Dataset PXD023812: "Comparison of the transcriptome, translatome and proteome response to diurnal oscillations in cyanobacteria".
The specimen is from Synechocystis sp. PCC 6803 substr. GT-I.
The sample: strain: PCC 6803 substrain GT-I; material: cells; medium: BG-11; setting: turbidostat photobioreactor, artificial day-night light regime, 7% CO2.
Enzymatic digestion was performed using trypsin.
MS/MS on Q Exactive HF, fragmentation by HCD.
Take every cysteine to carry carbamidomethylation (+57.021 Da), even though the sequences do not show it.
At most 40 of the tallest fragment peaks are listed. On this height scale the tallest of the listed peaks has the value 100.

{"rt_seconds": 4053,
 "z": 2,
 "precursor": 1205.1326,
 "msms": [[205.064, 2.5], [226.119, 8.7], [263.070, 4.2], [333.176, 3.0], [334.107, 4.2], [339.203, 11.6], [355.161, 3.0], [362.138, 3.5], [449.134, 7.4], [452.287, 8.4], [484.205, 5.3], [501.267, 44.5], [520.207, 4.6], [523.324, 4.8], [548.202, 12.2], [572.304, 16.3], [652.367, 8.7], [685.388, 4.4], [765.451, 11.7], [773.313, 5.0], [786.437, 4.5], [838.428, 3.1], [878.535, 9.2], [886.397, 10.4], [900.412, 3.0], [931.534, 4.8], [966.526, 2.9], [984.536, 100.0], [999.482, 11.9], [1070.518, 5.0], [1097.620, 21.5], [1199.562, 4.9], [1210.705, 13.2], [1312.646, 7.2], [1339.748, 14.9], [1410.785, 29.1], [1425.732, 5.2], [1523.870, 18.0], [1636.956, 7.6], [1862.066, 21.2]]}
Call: VDM[+15.9949]GEPQLLAELIPTTLAPAGEK
Confidence in the match: 99%
Next best: none
Modifications: oxidation on M3
Chemical formula: C106H177N25O36S
Calculated mass: 2408.2509 Da
Species: Synechocystis sp.
Order not shown by the fragments: V1-M3, G4-E5, P6-Q7, P14-T15, P19-A20, G21-K23
Annotated peaks:
mz,ion
333.176,y(3)
501.267,y(5)
572.304,y(6)
685.388,y(7)
786.437,y(8)
984.536,y(10)
1097.620,y(11)
1210.705,y(12)
1339.748,y(13)
1410.785,y(14)
1523.870,y(15)
1636.956,y(16)
1862.066,y(18)
931.534,y(18)^2+
362.138,b(3)
548.202,b(5)
773.313,b(7)
886.397,b(8)
999.482,b(9)
1070.518,b(10)
1199.562,b(11)
1312.646,b(12)
1425.732,b(13)
966.526,y(10)-H2O
355.161,b(4)-CH4SO
484.205,b(5)-CH4SO
520.207,a(5)
205.064,int M[+15.9949]G
226.119,int PQ
263.070,int DM[+15.9949]
334.107,int M[+15.9949]GE
339.203,int PQL
449.134,int DM[+15.9949]GE
452.287,int PQLL
523.324,int PQLLA
652.367,int PQLLAE